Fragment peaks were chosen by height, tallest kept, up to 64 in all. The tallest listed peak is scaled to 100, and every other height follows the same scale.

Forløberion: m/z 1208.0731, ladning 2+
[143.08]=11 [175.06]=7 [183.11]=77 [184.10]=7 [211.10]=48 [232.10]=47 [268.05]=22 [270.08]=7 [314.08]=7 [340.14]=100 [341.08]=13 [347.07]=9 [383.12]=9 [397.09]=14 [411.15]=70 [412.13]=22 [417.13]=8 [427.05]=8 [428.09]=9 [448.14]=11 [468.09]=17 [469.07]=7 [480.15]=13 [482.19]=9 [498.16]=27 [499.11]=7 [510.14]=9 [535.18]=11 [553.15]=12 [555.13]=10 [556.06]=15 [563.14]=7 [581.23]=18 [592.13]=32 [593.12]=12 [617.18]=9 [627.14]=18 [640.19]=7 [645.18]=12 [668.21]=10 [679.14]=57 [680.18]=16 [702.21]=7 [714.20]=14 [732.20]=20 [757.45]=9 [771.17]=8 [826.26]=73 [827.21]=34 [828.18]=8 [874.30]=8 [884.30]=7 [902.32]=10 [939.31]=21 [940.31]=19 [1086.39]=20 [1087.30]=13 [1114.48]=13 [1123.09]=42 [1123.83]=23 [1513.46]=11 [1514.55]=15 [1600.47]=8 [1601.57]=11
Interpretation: GIPIEASFSPDSQFIFSGSTDGR
Match confidence: near certain, 99%
Mods: none
Monoisotopic mass: 2414.1390 Da
Precursor error: -3.1 ppm
Bond coverage: 18 of 22
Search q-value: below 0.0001
Protein: WD repeat-containing protein 82 (Wdr82, Q9VLN1)
Location: 242-264
Order taken from the database: G1-I2, I4-E5, P10-D11, S12-Q13
Fragment assignments:
  143.08 a2+
  175.06 y1+
  232.10 y2+
  268.05 b3+
  347.07 y3+
  448.14 y4+
  482.19 a5+
  510.14 b5+
  535.18 y5+
  553.15 a6+
  563.14 b6-H2O+
  581.23 b6+
  592.13 y6+
  593.12 y6+ iso1
  640.19 a7+
  668.21 b7+
  679.14 y7+
  680.18 y7+ iso1
  757.45 y14++
  826.26 y8+
  827.21 y8+ iso1
  874.30 y16++ or a9+
  884.30 b9-H2O+
  902.32 b9+
  939.31 y9+
  1086.39 y10+
  1087.30 y10+ iso1
  1114.48 b11+
  1123.09 y21++
  1513.46 y14+
  1600.47 y15+

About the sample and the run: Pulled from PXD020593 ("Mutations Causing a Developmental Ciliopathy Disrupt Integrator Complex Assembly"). Species in the dataset: Drosophila melanogaster and Homo sapiens. Recorded for this sample: strain: S2. Proteins were subjected to digestion with trypsin. Recorded on Orbitrap Fusion. Fragment tolerance: 0.5 m/z.